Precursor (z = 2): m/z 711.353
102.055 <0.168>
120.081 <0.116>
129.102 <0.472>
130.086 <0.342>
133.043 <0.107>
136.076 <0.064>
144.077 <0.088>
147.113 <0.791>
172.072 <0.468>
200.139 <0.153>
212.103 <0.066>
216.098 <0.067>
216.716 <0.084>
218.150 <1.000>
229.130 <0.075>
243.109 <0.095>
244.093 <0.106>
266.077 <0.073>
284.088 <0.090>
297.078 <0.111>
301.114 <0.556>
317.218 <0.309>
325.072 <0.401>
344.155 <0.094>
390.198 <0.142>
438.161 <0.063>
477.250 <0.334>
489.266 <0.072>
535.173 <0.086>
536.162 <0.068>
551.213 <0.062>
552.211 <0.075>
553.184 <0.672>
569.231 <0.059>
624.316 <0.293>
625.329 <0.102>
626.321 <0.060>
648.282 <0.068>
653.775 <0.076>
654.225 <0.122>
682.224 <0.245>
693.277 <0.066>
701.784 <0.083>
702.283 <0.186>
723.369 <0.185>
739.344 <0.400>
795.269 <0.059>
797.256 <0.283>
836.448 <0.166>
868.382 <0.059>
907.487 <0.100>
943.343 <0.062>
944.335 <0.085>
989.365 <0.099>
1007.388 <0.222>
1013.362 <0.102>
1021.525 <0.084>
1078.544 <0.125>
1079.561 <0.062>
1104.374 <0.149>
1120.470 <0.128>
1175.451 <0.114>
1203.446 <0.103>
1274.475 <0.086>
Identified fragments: 147.113: y_1+, 390.198: y_3+, 489.266: y_4+, 723.369: y_6+, 836.448: y_7+, 907.487: y_8+, 1021.525: y_9+, 1078.544: y_10+, 243.109: b_3+, 344.155: b_4+, 129.102: y_1-H2O+, 130.086: y_1-NH3+, 569.231: b_7-NH3+, 102.055: imm E, 120.081: imm F
Call: AGNTGNALSFVNEK (very high, 99%)
Calculated mass: 1420.6947 Da
Explained intensity: 26%
Protein's organism: Craspedostauros australis

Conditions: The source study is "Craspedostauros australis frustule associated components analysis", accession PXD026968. The specimen is from Craspedostauros australis. Experimental condition: material: frustule (cell wall) extract. Protein cleavage by trypsin. Mass spectrometer used: Q Exactive HF.